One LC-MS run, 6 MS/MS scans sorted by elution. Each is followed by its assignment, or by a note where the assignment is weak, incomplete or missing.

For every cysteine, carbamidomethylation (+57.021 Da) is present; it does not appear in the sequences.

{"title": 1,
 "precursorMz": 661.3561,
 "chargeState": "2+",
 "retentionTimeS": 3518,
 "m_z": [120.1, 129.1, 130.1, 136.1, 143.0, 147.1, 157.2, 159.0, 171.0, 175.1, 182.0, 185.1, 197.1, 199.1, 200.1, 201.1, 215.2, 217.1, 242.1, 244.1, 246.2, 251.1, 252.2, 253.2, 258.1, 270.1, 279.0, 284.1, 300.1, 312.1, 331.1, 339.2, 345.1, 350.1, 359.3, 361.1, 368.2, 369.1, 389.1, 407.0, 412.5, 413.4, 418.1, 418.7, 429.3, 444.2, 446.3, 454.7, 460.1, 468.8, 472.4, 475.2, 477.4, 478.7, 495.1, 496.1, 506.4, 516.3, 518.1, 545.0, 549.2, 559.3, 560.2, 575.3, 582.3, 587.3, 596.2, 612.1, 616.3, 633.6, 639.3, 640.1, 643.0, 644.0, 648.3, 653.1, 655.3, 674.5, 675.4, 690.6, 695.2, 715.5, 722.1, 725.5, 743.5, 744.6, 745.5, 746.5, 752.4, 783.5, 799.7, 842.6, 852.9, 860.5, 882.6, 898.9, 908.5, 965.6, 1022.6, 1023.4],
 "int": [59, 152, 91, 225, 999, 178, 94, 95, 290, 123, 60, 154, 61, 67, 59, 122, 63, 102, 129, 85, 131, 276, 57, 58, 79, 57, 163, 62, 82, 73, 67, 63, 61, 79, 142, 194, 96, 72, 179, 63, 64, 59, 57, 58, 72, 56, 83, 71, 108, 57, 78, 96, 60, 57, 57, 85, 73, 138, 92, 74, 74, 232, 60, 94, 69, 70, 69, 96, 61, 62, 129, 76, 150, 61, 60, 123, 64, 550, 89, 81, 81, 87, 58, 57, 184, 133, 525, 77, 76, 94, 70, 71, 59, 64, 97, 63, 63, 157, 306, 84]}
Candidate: GIEGGYAN[Deamidated]SLLVK, 98%
Precursor error: +3.9 ppm | Cleavages seen: 11 of 12 | Residues whose order the peaks leave open: G1-I2
Peak labels:
| m/z | ion |
|---|---|
| 147.1 | y_1 |
| 246.2 | y_2 |
| 359.3 | y_3 |
| 472.4 | y_4 |
| 559.3 | y_5 |
| 674.5 | y_6 |
| 745.5 | y_7 |
| 908.5 | y_8 |
| 454.7 | y_8++ |
| 965.6 | y_9 |
| 1022.6 | y_10 |
| 171.0 | b_2 |
| 300.1 | b_3 |
| 648.3 | b_7 |
| 129.1 | y_1-H2O |
| 339.2 | b_4-H2O |
| 143.0 | a_2 |
| 136.1 | Y immonium |
| 560.2 | y_5 M+1 |
| 675.4 | y_6 M+1 |

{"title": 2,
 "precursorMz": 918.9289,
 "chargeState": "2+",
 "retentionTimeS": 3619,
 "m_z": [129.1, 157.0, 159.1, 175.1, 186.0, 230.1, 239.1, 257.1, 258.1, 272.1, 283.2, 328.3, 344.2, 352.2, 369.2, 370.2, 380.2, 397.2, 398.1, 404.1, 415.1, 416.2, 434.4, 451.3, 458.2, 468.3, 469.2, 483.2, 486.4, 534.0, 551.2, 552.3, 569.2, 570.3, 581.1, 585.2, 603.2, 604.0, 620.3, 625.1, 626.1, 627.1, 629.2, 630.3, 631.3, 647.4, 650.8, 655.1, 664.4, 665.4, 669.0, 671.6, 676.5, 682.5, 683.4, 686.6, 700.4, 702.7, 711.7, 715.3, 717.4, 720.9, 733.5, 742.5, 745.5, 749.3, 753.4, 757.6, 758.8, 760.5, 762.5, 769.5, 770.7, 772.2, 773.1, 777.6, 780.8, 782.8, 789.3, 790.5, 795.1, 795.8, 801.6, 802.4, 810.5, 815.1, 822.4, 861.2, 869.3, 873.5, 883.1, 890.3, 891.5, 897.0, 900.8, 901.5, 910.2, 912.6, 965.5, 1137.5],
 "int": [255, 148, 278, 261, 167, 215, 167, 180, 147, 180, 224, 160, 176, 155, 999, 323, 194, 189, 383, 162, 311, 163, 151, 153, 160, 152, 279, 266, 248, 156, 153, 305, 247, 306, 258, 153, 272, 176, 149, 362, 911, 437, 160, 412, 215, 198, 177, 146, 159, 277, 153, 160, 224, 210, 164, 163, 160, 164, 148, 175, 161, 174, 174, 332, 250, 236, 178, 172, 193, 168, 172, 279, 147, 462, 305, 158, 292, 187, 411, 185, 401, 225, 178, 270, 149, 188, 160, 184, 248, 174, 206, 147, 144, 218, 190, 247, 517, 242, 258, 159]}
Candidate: SAANAATLGDYGN[Deamidated]FNPPR, 95%
Precursor error: -0.3 ppm | Cleavages seen: 15 of 17 | Residues whose order the peaks leave open: S1-A2, G9-D10
Peak labels:
| m/z | ion |
|---|---|
| 175.1 | y_1 |
| 272.1 | y_2 |
| 369.2 | y_3 |
| 483.2 | y_4 |
| 630.3 | y_5 |
| 745.5 | y_6 |
| 802.4 | y_7 |
| 965.5 | y_8 |
| 1137.5 | y_10 |
| 626.1 | y_11++ |
| 676.5 | y_12++ |
| 159.1 | b_2 |
| 230.1 | b_3 |
| 344.2 | b_4 |
| 415.1 | b_5 |
| 700.4 | b_8 |
| 352.2 | y_3-NH3 |
| 397.2 | b_5-H2O |
| 398.1 | b_5-NH3 |
| 468.3 | b_6-H2O |
| 469.2 | b_6-NH3 |
| 570.3 | b_7-NH3 |
| 458.2 | a_6 |
| 569.2 | b_7-H2O or y_10++ |
| 910.2 | p-H2O++ |
| 370.2 | y_3 M+1 |
| 631.3 | y_5 M+1 |

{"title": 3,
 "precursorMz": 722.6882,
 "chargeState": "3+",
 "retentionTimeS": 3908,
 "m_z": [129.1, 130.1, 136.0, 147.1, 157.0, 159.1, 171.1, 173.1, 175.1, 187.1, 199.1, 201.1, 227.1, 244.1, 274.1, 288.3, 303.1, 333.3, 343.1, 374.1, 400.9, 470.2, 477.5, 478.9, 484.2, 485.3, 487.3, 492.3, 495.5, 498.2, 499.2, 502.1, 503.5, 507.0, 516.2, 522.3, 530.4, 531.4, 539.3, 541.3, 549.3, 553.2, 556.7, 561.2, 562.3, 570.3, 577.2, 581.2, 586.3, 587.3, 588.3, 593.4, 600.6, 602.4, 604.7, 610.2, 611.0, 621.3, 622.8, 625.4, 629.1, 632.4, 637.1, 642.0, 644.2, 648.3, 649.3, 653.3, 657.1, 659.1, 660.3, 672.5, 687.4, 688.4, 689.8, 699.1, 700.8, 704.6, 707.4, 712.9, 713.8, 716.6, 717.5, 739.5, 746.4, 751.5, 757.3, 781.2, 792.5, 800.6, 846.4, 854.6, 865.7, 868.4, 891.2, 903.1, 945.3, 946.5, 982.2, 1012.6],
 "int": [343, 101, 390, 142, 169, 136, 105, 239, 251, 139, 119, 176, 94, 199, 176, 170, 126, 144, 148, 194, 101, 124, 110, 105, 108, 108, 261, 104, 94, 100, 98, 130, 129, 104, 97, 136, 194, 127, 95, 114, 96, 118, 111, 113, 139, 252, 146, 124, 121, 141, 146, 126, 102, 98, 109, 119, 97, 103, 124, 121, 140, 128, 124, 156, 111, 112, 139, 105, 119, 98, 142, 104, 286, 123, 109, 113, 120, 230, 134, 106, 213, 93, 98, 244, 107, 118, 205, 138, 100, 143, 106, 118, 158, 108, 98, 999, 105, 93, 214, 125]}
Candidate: SN[Deamidated]ASPDDAREGYTLTVLAAGR as its M+1 isotope, 90%
Cleavages seen: 10 of 20 | From protein: Beta-N-acetylglucosaminidase (NS319_12760, A0A147HUR0) | Residues whose order the peaks leave open: S1-N2, A8-L14, A19-R21
Peak labels:
| m/z | ion |
|---|---|
| 303.1 | y_3 |
| 374.1 | y_4 |
| 487.3 | y_5 |
| 586.3 | y_6 |
| 687.4 | y_7 |
| 739.5 | y_14++ |
| 854.6 | y_16++ |
| 903.1 | y_17++ |
| 982.2 | y_19++ |
| 274.1 | b_3 |
| 343.1 | b_4-H2O |
| 175.1 | y_1 or a_2 |
| 136.0 | Y immonium |
| 688.4 | y_7 M+1 |

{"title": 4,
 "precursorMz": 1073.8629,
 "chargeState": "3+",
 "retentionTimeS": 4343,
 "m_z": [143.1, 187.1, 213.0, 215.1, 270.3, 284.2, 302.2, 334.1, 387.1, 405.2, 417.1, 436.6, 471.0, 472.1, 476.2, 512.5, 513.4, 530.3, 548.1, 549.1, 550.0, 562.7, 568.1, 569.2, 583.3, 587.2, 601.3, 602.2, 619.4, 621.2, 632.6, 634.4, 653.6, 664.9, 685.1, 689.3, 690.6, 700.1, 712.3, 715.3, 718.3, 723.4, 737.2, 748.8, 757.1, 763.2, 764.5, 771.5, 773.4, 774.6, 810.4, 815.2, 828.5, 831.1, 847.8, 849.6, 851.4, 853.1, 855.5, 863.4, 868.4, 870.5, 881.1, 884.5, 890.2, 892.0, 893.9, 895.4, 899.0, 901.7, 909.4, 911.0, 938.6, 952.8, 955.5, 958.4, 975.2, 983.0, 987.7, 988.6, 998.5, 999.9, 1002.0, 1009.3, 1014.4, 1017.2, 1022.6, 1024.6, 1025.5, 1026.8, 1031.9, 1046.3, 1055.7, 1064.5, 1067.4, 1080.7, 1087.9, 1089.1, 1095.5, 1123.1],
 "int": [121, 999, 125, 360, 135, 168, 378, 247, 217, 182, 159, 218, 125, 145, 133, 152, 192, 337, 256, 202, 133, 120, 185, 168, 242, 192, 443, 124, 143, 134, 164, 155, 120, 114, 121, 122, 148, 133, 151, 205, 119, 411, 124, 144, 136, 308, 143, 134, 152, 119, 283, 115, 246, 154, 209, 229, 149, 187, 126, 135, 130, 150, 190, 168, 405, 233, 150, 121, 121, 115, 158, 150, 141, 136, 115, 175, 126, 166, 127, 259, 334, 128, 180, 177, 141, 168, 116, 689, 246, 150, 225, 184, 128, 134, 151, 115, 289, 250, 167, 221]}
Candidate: TLSMDAVQQANSGHPGTPM[Oxidation]ALAPVGHTIWSK as its M+1 isotope, 85% or another sequence or form, 15%
Cleavages seen: 14 of 30 | Residues whose order the peaks leave open: T1-L2, M4-D5, N11-G13, P15-L21, P23-V24, T27-K31
Peak labels:
| m/z | ion |
|---|---|
| 634.4 | y_5 |
| 771.5 | y_6 |
| 828.5 | y_7 |
| 1024.6 | y_9 |
| 1095.5 | y_10 |
| 890.2 | y_17++ |
| 958.4 | y_18++ |
| 1087.9 | y_21++ |
| 1123.1 | y_22++ |
| 215.1 | b_2 |
| 302.2 | b_3 |
| 548.1 | b_5 |
| 619.4 | b_6 |
| 718.3 | b_7 |
| 284.2 | b_3-H2O |
| 530.3 | b_5-H2O |
| 601.3 | b_6-H2O |
| 187.1 | a_2 |
| 602.2 | b_6-H2O M+1 |
| 1025.5 | y_9 M+1 |

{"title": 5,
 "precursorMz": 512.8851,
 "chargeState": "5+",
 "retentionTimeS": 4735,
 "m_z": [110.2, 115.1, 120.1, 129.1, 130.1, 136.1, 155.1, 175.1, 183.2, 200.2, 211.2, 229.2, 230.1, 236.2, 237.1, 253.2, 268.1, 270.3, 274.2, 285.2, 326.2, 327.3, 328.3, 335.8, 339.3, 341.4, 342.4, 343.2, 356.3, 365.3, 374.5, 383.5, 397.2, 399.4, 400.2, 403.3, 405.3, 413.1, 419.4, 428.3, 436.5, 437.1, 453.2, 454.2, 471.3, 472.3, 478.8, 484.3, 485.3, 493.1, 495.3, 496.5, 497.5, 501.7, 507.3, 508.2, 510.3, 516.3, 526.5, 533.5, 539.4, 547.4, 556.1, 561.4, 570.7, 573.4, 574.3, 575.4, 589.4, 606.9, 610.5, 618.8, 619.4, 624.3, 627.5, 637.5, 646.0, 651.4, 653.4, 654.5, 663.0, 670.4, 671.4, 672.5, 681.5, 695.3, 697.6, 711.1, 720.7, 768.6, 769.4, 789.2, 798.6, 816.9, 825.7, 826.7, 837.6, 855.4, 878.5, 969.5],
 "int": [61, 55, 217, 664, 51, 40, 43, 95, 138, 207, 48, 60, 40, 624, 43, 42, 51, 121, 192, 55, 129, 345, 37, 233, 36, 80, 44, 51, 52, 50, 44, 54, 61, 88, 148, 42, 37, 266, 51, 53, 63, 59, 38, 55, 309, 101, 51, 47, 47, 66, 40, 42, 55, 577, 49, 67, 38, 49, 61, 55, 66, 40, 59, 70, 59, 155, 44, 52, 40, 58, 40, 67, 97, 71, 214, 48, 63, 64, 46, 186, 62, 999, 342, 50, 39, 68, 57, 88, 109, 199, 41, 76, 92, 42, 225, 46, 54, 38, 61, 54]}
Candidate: AKRDPIGVFHDALN[Deamidated]NIKPGIEVR, 75% or AKRDPIGVFHDALNN[Deamidated]IKPGIEVR, 25%
Peak labels for the leading candidate:
| m/z | ion |
|---|---|
| 175.1 | y_1 |
| 274.2 | y_2 |
| 403.3 | y_3 |
| 516.3 | y_4 |
| 573.4 | y_5 |
| 670.4 | y_6 |
| 335.8 | y_6++ |
| 798.6 | y_7 |
| 400.2 | y_7++ |
| 627.5 | y_11++ |
| 720.7 | y_13++ |
| 200.2 | b_2 |
| 356.3 | b_3 |
| 471.3 | b_4 |
| 236.2 | b_4++ |
| 681.5 | b_6 |
| 341.4 | b_6++ |
| 837.6 | b_8 |
| 654.5 | b_12++ |
| 711.1 | b_13++ |
| 768.6 | b_14++ |
| 825.7 | b_15++ |
| 183.2 | b_2-NH3 |
| 339.3 | b_3-NH3 |
| 120.1 | F immonium |
| 472.3 | b_4 M+1 |
| 574.3 | y_5 M+1 |
| 671.4 | y_6 M+1 |

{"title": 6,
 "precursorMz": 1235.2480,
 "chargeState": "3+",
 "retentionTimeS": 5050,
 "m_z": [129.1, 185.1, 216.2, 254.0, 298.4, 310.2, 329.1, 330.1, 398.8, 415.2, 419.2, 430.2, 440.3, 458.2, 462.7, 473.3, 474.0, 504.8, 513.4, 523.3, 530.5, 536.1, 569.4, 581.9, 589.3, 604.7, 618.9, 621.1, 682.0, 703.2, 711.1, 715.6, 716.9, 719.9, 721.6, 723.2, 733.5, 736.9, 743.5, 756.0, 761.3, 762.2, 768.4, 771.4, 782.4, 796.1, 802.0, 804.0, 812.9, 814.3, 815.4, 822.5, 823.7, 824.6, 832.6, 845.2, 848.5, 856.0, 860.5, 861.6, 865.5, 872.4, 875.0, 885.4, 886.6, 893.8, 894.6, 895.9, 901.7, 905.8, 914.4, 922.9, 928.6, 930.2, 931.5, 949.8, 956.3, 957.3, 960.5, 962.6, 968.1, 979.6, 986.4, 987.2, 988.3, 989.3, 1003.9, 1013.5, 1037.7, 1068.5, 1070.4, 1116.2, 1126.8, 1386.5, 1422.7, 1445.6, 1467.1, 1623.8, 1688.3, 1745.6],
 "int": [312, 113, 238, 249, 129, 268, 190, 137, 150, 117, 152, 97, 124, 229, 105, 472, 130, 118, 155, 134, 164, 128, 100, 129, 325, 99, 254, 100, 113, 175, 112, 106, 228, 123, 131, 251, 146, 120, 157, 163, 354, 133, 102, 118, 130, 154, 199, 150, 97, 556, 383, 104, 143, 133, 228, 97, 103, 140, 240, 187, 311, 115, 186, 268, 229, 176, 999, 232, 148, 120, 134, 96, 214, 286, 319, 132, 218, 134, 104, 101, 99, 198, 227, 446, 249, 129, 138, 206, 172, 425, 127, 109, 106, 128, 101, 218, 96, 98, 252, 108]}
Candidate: SKIEMGDVAGGNAELSSVIDQMNASGQKAPEDYYK as its M+1 isotope, 85% or another sequence or form, 15%
Cleavages seen: 17 of 34 | From protein: Tetratricopeptide repeat family protein (N4G62_09390, A0ABU5LQM0) | Residues whose order the peaks leave open: S1-K2, I3-E4, G6-D7, N12-E14, S16-V18, Q21-Q27, P30-D32, Y34-K35
Peak labels:
| m/z | ion |
|---|---|
| 310.2 | y_2 |
| 473.3 | y_3 |
| 814.3 | y_6 |
| 885.4 | y_7 |
| 1013.5 | y_8 |
| 865.5 | y_15++ |
| 922.9 | y_16++ |
| 979.6 | y_17++ |
| 1116.2 | y_20++ |
| 782.4 | y_21+++ |
| 216.2 | b_2 |
| 458.2 | b_4 |
| 589.3 | b_5 |
| 761.3 | b_7 |
| 860.5 | b_8 |
| 931.5 | b_9 |
| 523.3 | b_11++ |
| 736.9 | b_15++ |
| 930.2 | b_19++ |
| 987.2 | b_20++ |
| 129.1 | y_1-H2O |
| 440.3 | b_4-H2O |
| 914.4 | b_9-NH3 |
| 960.5 | a_10 |
| 762.2 | b_7 M+1 |

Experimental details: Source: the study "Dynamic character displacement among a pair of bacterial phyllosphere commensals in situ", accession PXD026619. The study covers Rhizobium sp. Leaf68 and Sphingomonas sp. Leaf257. Two leaf commensal bacteria, Sphingomonas Leaf257 and Rhizobium Leaf68, were recovered from Arabidopsis phyllosphere after mono- or co-colonization and their proteomes compared. Growth on agar served as a reference to in planta conditions. The aim was to test whether co-occurrence shifts proteome allocation. The peptides result from digestion with trypsin. Recorded with HCD fragmentation (instrument: Orbitrap Fusion). Expect fragment mass errors of up to 0.5 m/z.